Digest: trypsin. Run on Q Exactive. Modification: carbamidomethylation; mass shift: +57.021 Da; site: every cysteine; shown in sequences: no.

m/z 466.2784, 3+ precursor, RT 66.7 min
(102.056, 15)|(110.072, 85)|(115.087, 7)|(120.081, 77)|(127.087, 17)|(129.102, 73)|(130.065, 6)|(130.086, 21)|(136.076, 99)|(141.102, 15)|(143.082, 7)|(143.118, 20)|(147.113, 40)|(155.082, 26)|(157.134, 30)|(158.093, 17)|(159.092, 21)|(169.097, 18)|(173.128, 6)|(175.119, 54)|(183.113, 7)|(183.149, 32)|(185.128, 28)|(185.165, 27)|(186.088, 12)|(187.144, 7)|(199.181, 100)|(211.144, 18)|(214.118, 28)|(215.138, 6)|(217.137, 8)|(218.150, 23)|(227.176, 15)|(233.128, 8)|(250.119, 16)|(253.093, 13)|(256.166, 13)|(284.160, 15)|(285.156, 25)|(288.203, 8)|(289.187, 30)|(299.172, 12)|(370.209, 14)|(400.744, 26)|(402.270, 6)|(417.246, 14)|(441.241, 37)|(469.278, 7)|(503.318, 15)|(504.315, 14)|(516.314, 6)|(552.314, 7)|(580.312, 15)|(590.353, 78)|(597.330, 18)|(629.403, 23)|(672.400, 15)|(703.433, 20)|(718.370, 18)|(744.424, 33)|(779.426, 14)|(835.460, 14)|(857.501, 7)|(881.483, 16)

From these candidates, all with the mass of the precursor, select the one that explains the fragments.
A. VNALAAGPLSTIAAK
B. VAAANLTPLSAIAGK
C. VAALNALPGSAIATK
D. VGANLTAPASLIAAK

Result: A, VNALAAGPLSTIAAK.

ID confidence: 99%
Peak labels:
129.102 y1-H2O
130.086 y1-NH3
147.113 y1
214.118 b2
218.150 y2
256.166 internal ALA
285.156 b3
289.187 y3
299.172 internal NAL
370.209 internal NALA
400.744 y8 2+
402.270 y4
469.278 b5
503.318 y5
580.312 b7-NH3
590.353 y6
597.330 b7
703.433 y7
857.501 y9
Probable co-eluting peptide: LIWTHDLVLER, 3+, precursor 465.60. Ions: y1 175.119, b2 227.176, y3 417.246, y4 516.314, y6 744.424, y7 881.483